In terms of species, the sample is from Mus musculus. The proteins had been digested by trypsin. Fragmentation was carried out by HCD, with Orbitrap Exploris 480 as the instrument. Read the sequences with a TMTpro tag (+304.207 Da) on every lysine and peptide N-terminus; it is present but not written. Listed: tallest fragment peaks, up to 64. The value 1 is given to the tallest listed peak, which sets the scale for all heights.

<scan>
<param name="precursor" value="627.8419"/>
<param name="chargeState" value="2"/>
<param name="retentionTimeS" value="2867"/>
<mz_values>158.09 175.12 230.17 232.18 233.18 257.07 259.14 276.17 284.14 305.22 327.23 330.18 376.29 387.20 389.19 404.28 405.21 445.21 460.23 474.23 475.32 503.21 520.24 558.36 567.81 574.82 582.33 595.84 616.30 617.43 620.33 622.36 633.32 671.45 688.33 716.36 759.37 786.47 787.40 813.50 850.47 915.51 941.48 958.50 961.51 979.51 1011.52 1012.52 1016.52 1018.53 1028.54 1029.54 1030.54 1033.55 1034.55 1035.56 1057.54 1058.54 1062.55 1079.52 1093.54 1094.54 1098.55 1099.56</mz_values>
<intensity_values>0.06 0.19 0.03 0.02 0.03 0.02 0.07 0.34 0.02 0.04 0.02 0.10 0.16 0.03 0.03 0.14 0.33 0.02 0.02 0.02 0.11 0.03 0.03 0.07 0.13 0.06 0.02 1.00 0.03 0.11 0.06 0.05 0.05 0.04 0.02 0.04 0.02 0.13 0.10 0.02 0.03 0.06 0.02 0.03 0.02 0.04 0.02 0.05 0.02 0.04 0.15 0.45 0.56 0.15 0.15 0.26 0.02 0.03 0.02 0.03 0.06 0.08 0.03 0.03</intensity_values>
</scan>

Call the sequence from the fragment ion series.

Charge 2+ and m/z 627.8419 put the neutral mass of the precursor at 1253.669 Da.

Starting from water plus a proton (19.018), the y series reads from the C-terminus:
y1 175.12: +156.10 = R
y2 276.17: +101.05 = T
y3 405.21: +129.04 = E
y4 520.24: +115.03 = D
y5 633.32: +113.08 = L/I
What is left from the last y ion to MH+: 621.36 = a gap, not read here

b-ion series, N-terminus onward, starting at 1.007 (a proton):
b1 404.28: +403.27 = V with the terminal +304.21
b2 475.32: +71.04 = A
b3 622.36: +147.04 = M(+15.99)
b5 850.47: +228.11 = a gap that could be D + L/I, or E + V, or M + P
b6 979.51: +129.04 = E
Step from the final b ion to the whole peptide (MH+ - H2O): 257.16 = a gap that could be R + T

The matching peptide is VAM[+15.9949]IDETR; 1253.661 Da is its calculated mass. The masses do not tell L from I, so that choice is not read from the ladders.

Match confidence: confident
What each peak is: 175.12 y1, 276.17 y2, 405.21 y3, 520.24 y4, 633.32 y5, 404.28 b1, 475.32 b2, 622.36 b3, 850.47 b5, 979.51 b6, 158.09 y1-NH3, 259.14 y2-NH3, 387.20 y3-H2O, 503.21 y4-NH3, 616.30 y5-NH3, 716.36 y6-CH4SO, 787.40 y7-CH4SO, 558.36 b3-CH4SO, 671.45 b4-CH4SO, 786.47 b5-CH4SO, 915.51 b6-CH4SO, 961.51 b6-H2O, 1062.55 b7-H2O, 376.29 a1, 595.84 parent-CH4SO++, 305.22 intact tag